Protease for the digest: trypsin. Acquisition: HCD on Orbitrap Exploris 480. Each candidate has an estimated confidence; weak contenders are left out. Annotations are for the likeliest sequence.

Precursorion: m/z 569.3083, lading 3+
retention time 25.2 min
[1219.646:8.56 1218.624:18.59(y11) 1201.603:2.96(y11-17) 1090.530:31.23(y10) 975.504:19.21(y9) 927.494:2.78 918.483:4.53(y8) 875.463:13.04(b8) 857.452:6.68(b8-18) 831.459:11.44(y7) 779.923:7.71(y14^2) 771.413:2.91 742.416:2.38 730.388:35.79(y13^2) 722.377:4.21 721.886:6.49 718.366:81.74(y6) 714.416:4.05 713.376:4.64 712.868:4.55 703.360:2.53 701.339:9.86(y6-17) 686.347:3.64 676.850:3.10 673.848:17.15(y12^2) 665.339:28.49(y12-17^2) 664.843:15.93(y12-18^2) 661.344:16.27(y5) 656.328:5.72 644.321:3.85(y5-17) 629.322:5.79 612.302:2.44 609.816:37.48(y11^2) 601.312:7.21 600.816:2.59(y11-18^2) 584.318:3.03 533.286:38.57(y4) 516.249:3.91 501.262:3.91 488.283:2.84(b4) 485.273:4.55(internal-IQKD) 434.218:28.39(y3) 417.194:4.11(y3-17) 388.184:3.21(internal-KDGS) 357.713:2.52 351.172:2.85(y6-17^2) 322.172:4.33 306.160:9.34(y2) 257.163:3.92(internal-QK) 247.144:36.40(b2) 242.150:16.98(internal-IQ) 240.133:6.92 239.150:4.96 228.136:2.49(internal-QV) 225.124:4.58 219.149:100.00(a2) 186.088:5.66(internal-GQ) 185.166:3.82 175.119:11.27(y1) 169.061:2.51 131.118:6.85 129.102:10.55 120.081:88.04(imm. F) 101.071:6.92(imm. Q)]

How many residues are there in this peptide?
15 residues.

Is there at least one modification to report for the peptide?
No modifications to list.

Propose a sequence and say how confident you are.
FVIQKDGSIGQVQMR, probability 99%

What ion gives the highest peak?
The annotation at m/z 219.149 is a2, which stands for the first 2 residues (FV), charge 1+, minus CO.

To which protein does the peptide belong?
TonB family protein (Celly_1880, F0RCK6, Cellulophaga lytica), residues 183 to 197.

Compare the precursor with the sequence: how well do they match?
Error +2.9 ppm vs. calculated m/z 569.3067.